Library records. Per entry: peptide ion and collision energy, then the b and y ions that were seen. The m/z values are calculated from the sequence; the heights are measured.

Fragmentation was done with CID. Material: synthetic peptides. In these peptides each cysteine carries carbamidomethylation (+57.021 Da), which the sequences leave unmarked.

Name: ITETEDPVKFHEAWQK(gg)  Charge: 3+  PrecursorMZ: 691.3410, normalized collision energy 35
(215.139 72) b2
(261.156 289) y1
(288.150 12) y3^2
(323.669 24) y4^2
(344.182 36) b3
(389.214 84) y2
(445.229 36) b4
(456.720 36) y6^2
(507.261 12) b9^2
(530.254 60) y7^2
(574.272 60) b5
(575.294 132) y3
(580.795 36) b10^2
(594.301 48) y8^2
(643.836 36) y9^2
(646.331 132) y4
(649.325 156) b11^2
(713.846 72) b12^2
(749.365 289) b13^2
(775.373 108) y5
(786.352 12) b7
(814.397 181) y12^2
(842.404 229) b14^2
(864.921 361) y13^2
(885.420 36) b8
(906.434 927) b15^2
(912.432 84) y6
(929.442 999) y14^2
(979.966 854) y15^2
(1059.501 24) y7
(1160.583 12) b10
(1187.596 12) y8
(1383.717 12) y10

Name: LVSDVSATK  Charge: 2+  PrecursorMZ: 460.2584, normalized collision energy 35
(213.160 260) b2
(300.192 10) b3
(406.230 20) y4
(415.219 10) b4
(505.298 20) y5
(514.287 20) b5
(620.325 20) y6
(707.357 999) y7
(806.425 20) y8

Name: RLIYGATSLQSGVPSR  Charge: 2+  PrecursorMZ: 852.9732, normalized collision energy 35
(359.204 206) y3
(383.277 59) b3
(422.238 59) y8^2
(458.272 59) y4
(515.294 118) y5
(546.340 118) b4
(602.326 999) y6
(603.361 323) b5
(673.875 147) b13^2
(674.398 235) b6
(730.384 470) y7
(775.446 59) b7
(843.468 764) y8
(862.478 88) b8
(930.500 176) y9
(975.562 176) b9
(1031.548 147) y10
(1102.585 118) y11
(1103.621 206) b10
(1159.607 323) y12
(1190.653 88) b11
(1247.674 176) b12
(1322.670 353) y13
(1346.743 881) b13
(1435.754 294) y14
(1530.828 147) b15
(1548.838 441) y15

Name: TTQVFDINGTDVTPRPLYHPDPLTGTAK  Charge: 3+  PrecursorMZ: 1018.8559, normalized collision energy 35
(331.161 20) b3
(430.230 80) b4
(477.267 20) y5
(518.775 20) y10^2
(577.298 20) b5
(656.848 30) y12^2
(687.404 320) y7
(692.325 40) b6
(705.375 30) y13^2
(783.425 30) y14^2
(805.409 70) b7
(831.952 420) y15^2
(871.939 20) b16^2
(882.476 330) y16^2
(899.483 190) y9
(919.452 20) b8
(928.481 50) b17^2
(932.010 330) y17^2
(976.473 130) b9
(989.523 220) y18^2
(1010.013 40) b18^2
(1036.542 40) y10
(1040.047 100) y19^2
(1068.558 340) y20^2
(1077.521 30) b10
(1078.542 140) b19^2
(1125.579 699) y21^2
(1127.069 40) b20^2
(1182.121 440) y22^2
(1184.582 120) b21^2
(1192.548 60) b11
(1199.605 40) y11
(1239.635 569) y23^2
(1289.651 20) b23^2
(1291.616 50) b12
(1313.169 999) y24^2
(1362.703 410) y25^2
(1392.664 50) b13
(1409.742 30) y13
(1419.209 50) b26^2
(1426.733 100) y26^2
(1454.727 50) b27^2
(1489.717 10) b14
(1645.818 20) b15

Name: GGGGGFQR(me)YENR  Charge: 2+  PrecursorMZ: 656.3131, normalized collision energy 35
(229.093 20) b4
(286.115 40) b5
(289.162 599) y2
(366.183 40) b8^2
(418.204 60) y3
(433.183 30) b6
(440.225 40) y6^2
(447.714 20) b9^2
(512.236 30) b10^2
(513.759 50) y7^2
(542.270 60) y8^2
(561.242 70) b7
(569.257 30) b11^2
(570.781 40) y9^2
(581.268 290) y4
(599.292 210) y10^2
(731.358 80) b8
(751.385 30) y5
(894.422 60) b9
(1023.464 999) b10
(1026.512 10) y7
(1137.507 210) b11
(1140.554 10) y9

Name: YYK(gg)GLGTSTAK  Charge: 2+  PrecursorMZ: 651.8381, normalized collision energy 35
(218.150 30) y2
(254.142 20) y5^2
(319.198 30) y3
(327.134 60) b2
(339.195 20) y7^2
(406.230 110) y4
(449.227 50) b7^2
(488.775 619) y9^2
(492.743 10) b8^2
(507.277 70) y5
(543.267 120) b9^2
(564.299 360) y6
(569.272 829) b3
(570.306 370) y10^2
(626.293 90) b4
(677.383 80) y7
(734.404 999) y8
(739.377 250) b5
(796.399 40) b6
(897.446 100) b7
(976.542 340) y9
(984.479 30) b8
(1085.526 50) b9
(1139.605 20) y10
(1156.563 80) b10

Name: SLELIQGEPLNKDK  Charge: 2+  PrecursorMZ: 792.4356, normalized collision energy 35
(262.140 60) y2
(330.166 200) b3
(390.235 50) y3
(443.250 350) b4
(504.278 90) y4
(514.772 20) y9^2
(556.334 180) b5
(571.314 80) y10^2
(617.362 10) y5
(627.856 320) y11^2
(684.393 70) b6
(692.378 300) y12^2
(714.414 999) y6
(719.383 10) b13^2
(741.414 50) b7
(748.920 40) y13^2
(843.457 110) y7
(870.457 140) b8
(900.479 989) y8
(1028.537 529) y9
(1080.594 40) b10
(1141.621 360) y10
(1194.636 30) b11
(1254.705 100) y11
(1322.731 20) b12
(1383.748 40) y12
(1437.758 120) b13

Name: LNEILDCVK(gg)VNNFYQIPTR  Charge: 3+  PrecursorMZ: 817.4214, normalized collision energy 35
(243.655 50) y4^2
(276.167 30) y2
(357.177 330) b3
(373.219 999) y3
(389.216 50) y6^2
(462.751 70) y7^2
(470.261 310) b4
(486.303 440) y4
(519.772 40) y8^2
(576.793 100) y9^2
(583.345 220) b5
(600.308 120) b9^2
(614.362 450) y5
(626.328 190) y10^2
(649.842 60) b10^2
(698.372 230) b6
(706.864 130) b11^2
(747.397 390) y11^2
(763.885 190) b12^2
(777.425 989) y6
(796.931 210) y12^2
(837.419 160) b13^2
(858.403 80) b7
(876.946 370) y13^2
(918.951 150) b14^2
(924.494 350) y7
(934.460 480) y14^2
(957.471 300) b8
(982.980 350) b15^2
(991.002 949) y15^2
(1038.537 240) y8
(1039.522 649) b16^2
(1047.544 440) y16^2
(1112.065 739) y17^2
(1138.573 40) b18^2
(1152.580 250) y9
(1169.086 90) y18^2
(1199.609 190) b9
(1251.648 80) y10
(1298.677 100) b10
(1412.720 30) b11
(1493.786 20) y11

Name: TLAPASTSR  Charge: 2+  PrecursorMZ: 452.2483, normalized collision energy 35
(175.119 30) y1
(215.139 569) b2
(262.151 20) y2
(286.176 460) b3
(309.664 210) y6^2
(345.182 579) y7^2
(363.199 20) y3
(401.725 10) y8^2
(521.268 20) y5
(541.298 20) b6
(618.321 999) y6
(642.346 30) b7
(689.358 769) y7
(729.378 20) b8

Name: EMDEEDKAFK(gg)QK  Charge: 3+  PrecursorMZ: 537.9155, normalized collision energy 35
(259.158 100) y3^2
(261.090 40) b2
(275.171 170) y2
(332.692 210) y4^2
(368.211 140) y5^2
(376.117 20) b3
(432.259 270) y6^2
(439.166 130) b7^2
(474.684 80) b8^2
(489.772 440) y7^2
(505.160 80) b4
(517.309 719) y3
(548.219 30) b9^2
(554.293 999) y8^2
(618.815 500) y9^2
(634.202 140) b5
(664.378 360) y4
(669.288 30) b10^2
(676.328 839) y10^2
(733.317 70) b11^2
(735.415 60) y5
(741.848 90) y11^2
(749.229 80) b6
(863.510 30) y6

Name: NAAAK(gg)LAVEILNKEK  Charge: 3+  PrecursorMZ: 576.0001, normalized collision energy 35
(186.087 80) b2
(257.124 40) b3
(276.155 10) y2
(328.162 20) b4
(372.734 30) y6^2
(427.248 20) b8^2
(437.256 10) y7^2
(486.790 50) y8^2
(491.769 20) b9^2
(518.293 70) y4
(522.308 30) y9^2
(548.311 30) b10^2
(570.299 160) b5
(631.377 50) y5
(683.383 20) b6
(699.919 180) y11^2
(725.922 20) b13^2
(735.438 729) y12^2
(744.461 40) y6
(754.421 20) b7
(770.956 999) y13^2
(790.444 20) b14^2
(806.475 170) y14^2
(873.504 30) y7
(982.532 10) b9

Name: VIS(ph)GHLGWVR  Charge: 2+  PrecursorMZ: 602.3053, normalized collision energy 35
(175.119 100) y1
(213.160 70) b2
(274.187 120) y2
(287.623 10) b5^2
(315.690 10) y5^2
(344.165 60) b6^2
(372.676 60) b7^2
(380.158 100) b3
(384.219 60) y6^2
(412.730 120) y7^2
(437.180 100) b4
(460.267 170) y3
(465.715 10) b8^2
(496.229 779) y8^2
(515.250 90) b9^2
(517.288 999) y4
(574.238 639) b5
(630.372 310) y5
(687.323 180) b6
(744.344 50) b7
(767.431 160) y6
(824.453 220) y7
(930.423 80) b8
(991.451 220) y8
(1029.492 110) b9
(1104.535 10) y9

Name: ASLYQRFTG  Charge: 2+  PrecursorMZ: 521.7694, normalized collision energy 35
(159.076 40) b2
(177.087 140) y2
(272.160 140) b3
(304.661 10) y5^2
(324.155 70) y3
(360.195 10) b6^2
(386.193 120) y6^2
(433.730 190) b7^2
(435.224 250) b4
(442.735 929) y7^2
(480.257 430) y4
(484.253 989) b8^2
(486.251 180) y8^2
(563.282 110) b5
(608.315 869) y5
(719.383 190) b6
(771.378 999) y6
(866.452 420) b7
(884.462 200) y7